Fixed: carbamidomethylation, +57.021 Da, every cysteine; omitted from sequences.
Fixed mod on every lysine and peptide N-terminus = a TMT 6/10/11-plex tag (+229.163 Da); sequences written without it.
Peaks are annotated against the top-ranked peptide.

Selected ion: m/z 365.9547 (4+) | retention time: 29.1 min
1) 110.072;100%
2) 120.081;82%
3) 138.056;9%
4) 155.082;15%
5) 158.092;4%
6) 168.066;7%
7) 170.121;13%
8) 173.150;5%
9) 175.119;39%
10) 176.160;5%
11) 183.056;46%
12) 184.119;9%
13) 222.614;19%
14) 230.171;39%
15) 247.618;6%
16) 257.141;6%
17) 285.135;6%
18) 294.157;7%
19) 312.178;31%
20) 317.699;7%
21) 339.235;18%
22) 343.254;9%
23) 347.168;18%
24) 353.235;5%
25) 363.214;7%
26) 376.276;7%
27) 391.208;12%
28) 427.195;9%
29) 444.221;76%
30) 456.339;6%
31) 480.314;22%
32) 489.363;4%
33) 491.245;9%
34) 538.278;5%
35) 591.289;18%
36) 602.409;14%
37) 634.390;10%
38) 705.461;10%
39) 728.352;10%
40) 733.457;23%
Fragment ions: 175.12 [y1] | 347.17 [y3] | 444.22 [y4] | 222.61 [y4++] | 591.29 [y5] | 728.35 [y6] | 491.25 [y9++] | 184.12 [b1++] | 480.31 [b2] | 634.39 [b4] | 317.70 [b4++] | 733.46 [b5] | 158.09 [y1-NH3] | 427.20 [y4-NH3] | 339.24 [a1] | 705.46 [a5] | 155.08 [PG internal] | 257.14 [HF-CO internal] | 285.14 [HF internal] | 294.16 [GVH internal] | 391.21 [PGVH internal] | 538.28 [PGVHF internal] | 110.07 [Imm-H] | 120.08 [Imm-F] | 230.17 [cleaved tag]
Shortlist:
  HLPGVHFPGDR [99%]
Modified residues: only the fixed ones
Residues whose order the peaks leave open: P3-G4, G9-D10

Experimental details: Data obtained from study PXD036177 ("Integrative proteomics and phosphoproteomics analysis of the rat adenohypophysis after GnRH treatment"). Source organism: Rattus norvegicus. Sample conditions: material: adenohypophysis; multiplexed conditions: negative control and GnRH (gonadorelin) treated. Proteolytic enzyme: trypsin. How were the spectra acquired? On Q Exactive HF, using HCD.